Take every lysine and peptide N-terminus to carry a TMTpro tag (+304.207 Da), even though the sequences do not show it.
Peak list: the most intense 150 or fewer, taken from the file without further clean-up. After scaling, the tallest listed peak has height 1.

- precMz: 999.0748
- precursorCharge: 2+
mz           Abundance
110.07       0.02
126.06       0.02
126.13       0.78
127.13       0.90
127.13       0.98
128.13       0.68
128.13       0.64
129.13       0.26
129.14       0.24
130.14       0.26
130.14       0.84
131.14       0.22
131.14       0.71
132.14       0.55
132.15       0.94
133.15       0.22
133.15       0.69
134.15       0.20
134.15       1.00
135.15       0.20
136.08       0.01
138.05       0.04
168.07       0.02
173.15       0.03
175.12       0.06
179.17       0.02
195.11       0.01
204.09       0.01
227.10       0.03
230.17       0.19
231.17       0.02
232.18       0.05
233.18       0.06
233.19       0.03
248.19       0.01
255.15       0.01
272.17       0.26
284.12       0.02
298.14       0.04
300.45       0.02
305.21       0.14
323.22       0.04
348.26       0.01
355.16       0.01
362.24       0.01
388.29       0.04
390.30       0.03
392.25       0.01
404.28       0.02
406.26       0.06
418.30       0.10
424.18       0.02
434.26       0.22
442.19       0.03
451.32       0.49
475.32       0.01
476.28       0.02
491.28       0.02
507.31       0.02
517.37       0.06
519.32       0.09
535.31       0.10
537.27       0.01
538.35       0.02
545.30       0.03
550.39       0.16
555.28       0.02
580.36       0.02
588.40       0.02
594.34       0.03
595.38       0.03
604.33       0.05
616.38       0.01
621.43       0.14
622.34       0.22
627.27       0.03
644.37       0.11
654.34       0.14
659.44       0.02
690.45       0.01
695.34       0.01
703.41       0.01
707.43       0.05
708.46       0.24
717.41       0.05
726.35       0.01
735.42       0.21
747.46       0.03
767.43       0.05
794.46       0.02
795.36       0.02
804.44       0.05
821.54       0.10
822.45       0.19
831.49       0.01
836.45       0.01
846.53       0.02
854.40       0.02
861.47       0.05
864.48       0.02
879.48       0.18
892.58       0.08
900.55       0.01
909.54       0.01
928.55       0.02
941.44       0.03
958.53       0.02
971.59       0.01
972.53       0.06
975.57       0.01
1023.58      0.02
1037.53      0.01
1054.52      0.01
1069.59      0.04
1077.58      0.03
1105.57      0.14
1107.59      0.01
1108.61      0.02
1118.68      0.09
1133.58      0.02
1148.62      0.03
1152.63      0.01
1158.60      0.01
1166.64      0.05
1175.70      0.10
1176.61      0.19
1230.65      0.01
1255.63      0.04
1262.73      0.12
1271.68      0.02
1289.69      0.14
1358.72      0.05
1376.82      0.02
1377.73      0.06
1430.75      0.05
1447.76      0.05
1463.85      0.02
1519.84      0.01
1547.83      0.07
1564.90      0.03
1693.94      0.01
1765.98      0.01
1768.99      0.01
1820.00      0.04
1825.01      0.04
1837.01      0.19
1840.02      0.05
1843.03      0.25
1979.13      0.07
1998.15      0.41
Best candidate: ETSLSGPEALSAVK
ID confidence: 99%
Runners-up: n/a
Modified residues: only the fixed ones
Molecular formula: C75[13C]14H151N17[15N]4O29
Theoretical neutral mass: 1996.1338 Da
Precursor error: +0.6 ppm
Share of listed intensity explained: 79%
Backbone bonds with an ion: 12 of 13
Species: Homo sapiens
Residues whose order the peaks leave open: P7-E8
Matched peaks:
| m/z | ion |
|---|---|
| 126.13 | tag reporter |
| 127.13 | tag reporter |
| 127.13 | tag reporter |
| 128.13 | tag reporter |
| 128.13 | tag reporter |
| 129.13 | tag reporter |
| 129.14 | tag reporter |
| 130.14 | tag reporter |
| 130.14 | tag reporter |
| 131.14 | tag reporter |
| 131.14 | tag reporter |
| 132.14 | tag reporter |
| 132.15 | tag reporter |
| 133.15 | tag reporter |
| 133.15 | tag reporter |
| 134.15 | tag reporter |
| 134.15 | tag reporter |
| 135.15 | tag reporter |
| 227.10 | PE internal |
| 284.12 | GPE internal |
| 298.14 | PEA internal |
| 305.21 | cleaved tag |
| 355.16 | GPEA internal |
| 406.26 | a1 |
| 434.26 | b1 |
| 451.32 | y1 |
| 507.31 | a2 |
| 535.31 | b2 |
| 550.39 | y2 |
| 594.34 | a3 |
| 604.33 | b3-H2O |
| 621.43 | y3 |
| 622.34 | b3 |
| 690.45 | y4-H2O |
| 707.43 | a4 |
| 708.46 | y4 |
| 717.41 | b4-H2O |
| 735.42 | b4 |
| 794.46 | a5 |
| 804.44 | b5-H2O |
| 821.54 | y5 |
| 822.45 | b5 |
| 861.47 | b6-H2O |
| 879.48 | b6 |
| 892.58 | y6 |
| 1077.58 | a8 |
| 1105.57 | b8 |
| 1118.68 | y8 |
| 1148.62 | a9 |
| 1158.60 | b9-H2O |
| 1175.70 | y9 |
| 1176.61 | b9 |
| 1262.73 | y10 |
| 1271.68 | b10-H2O |
| 1289.69 | b10 |
| 1358.72 | b11-H2O |
| 1447.76 | b12 |

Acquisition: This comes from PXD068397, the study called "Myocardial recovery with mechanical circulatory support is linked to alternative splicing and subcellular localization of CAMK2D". Organism(s): Homo sapiens. Protease used: trypsin. Acquired on Q Exactive HF-X. Processing: isotope clusters collapsed and converted to charge 1; other peaks left as measured.